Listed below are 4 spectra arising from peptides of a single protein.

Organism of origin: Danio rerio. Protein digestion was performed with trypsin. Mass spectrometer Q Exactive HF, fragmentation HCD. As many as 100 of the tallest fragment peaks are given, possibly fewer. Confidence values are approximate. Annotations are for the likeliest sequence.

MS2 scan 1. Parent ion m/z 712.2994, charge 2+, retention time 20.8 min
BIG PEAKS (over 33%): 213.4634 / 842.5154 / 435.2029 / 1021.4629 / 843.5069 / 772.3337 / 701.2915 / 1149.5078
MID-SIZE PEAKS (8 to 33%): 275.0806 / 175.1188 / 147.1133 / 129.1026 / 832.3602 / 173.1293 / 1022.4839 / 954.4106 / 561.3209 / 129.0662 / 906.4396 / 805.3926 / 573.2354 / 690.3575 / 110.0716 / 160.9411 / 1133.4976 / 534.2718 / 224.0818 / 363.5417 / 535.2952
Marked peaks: y1 at 175.1188 | y4 at 561.3209 | y5 at 690.3575 | y6 at 805.3926 | y7 at 906.4396 | y8 at 1021.4629 | y9 at 1149.5078 | b2 at 275.0806
Peptide: NC(cam)QDTDEC(cam)LIR, 99%

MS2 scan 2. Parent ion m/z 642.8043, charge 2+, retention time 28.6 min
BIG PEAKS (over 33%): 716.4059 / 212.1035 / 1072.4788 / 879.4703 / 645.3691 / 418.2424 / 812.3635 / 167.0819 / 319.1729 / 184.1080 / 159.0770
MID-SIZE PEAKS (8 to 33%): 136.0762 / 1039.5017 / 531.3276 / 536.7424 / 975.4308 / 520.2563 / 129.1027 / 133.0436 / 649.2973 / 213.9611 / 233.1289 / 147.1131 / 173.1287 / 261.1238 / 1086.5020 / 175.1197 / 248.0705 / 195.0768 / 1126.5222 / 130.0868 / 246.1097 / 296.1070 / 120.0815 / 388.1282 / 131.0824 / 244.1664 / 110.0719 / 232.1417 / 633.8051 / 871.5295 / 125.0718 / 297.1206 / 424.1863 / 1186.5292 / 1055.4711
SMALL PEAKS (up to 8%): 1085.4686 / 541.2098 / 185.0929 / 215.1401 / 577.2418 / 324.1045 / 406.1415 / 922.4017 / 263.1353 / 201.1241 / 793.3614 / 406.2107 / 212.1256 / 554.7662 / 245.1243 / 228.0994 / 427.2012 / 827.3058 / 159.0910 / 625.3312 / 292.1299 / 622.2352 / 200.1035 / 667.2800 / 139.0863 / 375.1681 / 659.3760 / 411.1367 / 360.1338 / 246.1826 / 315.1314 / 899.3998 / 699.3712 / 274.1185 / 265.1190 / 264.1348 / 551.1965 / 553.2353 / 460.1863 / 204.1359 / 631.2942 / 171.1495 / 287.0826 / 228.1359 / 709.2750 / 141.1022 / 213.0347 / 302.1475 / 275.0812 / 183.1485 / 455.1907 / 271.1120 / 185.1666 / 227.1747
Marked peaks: y1 at 175.1197 | y2 at 232.1417 | y3 at 319.1729 | y4 at 418.2424 | y5 at 531.3276 | y6 at 645.3691 | y7 at 716.4059 | y8 at 879.4703 | y9 at 1039.5017 | y9 2+ at 520.2563 | b2 at 159.0770 | b3 at 246.1097 | b4 at 406.1415 | y3-NH3 at 302.1475 | y10-H2O 2+ at 554.7662 | b3-H2O at 228.0994 | b4-H2O at 388.1282 | b5-H2O at 551.1965 | b6-H2O at 622.2352 | a2 at 131.0824 | precursor-H2O 2+ at 633.8051 | int. SC(cam)Y at 411.1367 | imm(C(cam)) at 133.0436 | imm(Y) at 136.0762
Peptide: TGSC(cam)YANIVSGR, 99%

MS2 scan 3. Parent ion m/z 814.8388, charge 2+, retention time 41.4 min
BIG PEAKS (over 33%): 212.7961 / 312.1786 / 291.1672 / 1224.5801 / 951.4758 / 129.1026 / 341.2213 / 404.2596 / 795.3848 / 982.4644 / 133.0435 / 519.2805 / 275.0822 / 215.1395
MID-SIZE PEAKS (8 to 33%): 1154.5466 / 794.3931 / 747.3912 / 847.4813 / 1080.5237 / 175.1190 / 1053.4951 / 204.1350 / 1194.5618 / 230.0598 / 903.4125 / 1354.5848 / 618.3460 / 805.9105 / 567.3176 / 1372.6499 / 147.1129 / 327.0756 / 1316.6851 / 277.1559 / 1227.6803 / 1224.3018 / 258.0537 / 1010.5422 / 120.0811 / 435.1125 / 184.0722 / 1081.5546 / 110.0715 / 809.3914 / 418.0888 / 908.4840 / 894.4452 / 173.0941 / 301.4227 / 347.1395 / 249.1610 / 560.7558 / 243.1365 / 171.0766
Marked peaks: y1 at 147.1129 | y2 at 204.1350 | y3 at 291.1672 | y5 at 519.2805 | y6 at 618.3460 | y7 at 747.3912 | y9 at 951.4758 | y10 at 1080.5237 | y11 at 1194.5618 | y12 at 1354.5848 | b2 at 275.0822 | b3 at 435.1125 | y1-H2O at 129.1026 | b2-NH3 at 258.0537 | b3-NH3 at 418.0888 | a1 at 133.0435 | imm(F) at 120.0811
Peptide: C(cam)NC(cam)NEGFEVDISGK, 99%

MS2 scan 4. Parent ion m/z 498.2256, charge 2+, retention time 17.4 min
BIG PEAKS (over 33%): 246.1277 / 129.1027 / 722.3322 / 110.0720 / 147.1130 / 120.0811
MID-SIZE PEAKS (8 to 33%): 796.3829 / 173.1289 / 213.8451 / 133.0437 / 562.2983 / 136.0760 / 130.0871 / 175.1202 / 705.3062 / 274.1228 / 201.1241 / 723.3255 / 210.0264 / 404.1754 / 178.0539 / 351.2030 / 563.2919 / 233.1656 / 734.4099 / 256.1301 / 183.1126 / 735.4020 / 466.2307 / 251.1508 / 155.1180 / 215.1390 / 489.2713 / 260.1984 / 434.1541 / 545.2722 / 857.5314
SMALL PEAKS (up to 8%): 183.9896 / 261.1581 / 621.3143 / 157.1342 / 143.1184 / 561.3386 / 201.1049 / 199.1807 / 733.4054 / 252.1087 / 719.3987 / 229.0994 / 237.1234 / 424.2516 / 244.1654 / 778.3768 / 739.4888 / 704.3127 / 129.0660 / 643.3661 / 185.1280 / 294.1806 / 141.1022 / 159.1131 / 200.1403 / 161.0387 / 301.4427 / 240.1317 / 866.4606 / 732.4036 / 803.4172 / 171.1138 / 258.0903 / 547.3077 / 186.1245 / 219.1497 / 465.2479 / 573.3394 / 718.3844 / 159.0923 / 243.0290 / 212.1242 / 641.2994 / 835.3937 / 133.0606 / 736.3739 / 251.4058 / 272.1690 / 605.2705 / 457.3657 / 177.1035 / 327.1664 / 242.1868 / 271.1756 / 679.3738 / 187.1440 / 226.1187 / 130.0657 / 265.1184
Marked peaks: y1 at 147.1130 | y2 at 294.1806 | y3 at 351.2030 | y4 at 465.2479 | y5 at 562.2983 | y6 at 722.3322 | b2 at 274.1228 | b3 at 434.1541 | y1-H2O at 129.1027 | y1-NH3 at 130.0871 | y5-NH3 at 545.2722 | y6-NH3 at 705.3062 | a1 at 133.0437 | a2 at 246.1277 | imm(F) at 120.0811
Peptide: C(cam)IC(cam)PNGFK, 99%

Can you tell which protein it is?
Fibrillin-1 (fbn1, A0AC58HW06).